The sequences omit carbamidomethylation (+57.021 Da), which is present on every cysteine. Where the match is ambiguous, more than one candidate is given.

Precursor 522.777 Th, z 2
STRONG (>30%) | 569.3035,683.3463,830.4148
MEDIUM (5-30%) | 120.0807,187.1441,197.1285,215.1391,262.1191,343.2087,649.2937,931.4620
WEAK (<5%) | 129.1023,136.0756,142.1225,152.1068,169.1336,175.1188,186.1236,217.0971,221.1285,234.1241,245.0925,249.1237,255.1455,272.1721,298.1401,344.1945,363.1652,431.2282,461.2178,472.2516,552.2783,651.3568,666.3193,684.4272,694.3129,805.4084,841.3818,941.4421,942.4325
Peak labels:
immonium F	120.0807
y1	175.1188
a2	187.1441
b2-H2O	197.1285
b2	215.1391
int TF-CO	221.1285
int FN-CO	234.1241
int TF	249.1237
y2-NH3	255.1455
int FN	262.1191
y2	272.1721
int PEA	298.1401
y3	343.2087
b3-H2O	344.1945
int TFN	363.1652
y4	472.2516
y5-NH3	552.2783
y5	569.3035
y6-NH3	666.3193
y6	683.3463
y7	830.4148
y8	931.4620
Sequences that fit:
1. LTFNPEAPR, 0.99
PTMs: none
Formula: C47H73N13O14
Monoisotopic mass: 1043.5400 Da
Bond coverage: 8 of 8
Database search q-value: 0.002

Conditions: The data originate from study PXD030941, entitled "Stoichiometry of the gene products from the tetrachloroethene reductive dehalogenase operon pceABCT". Digest: trypsin. Spectrometer: Orbitrap Exploris 480.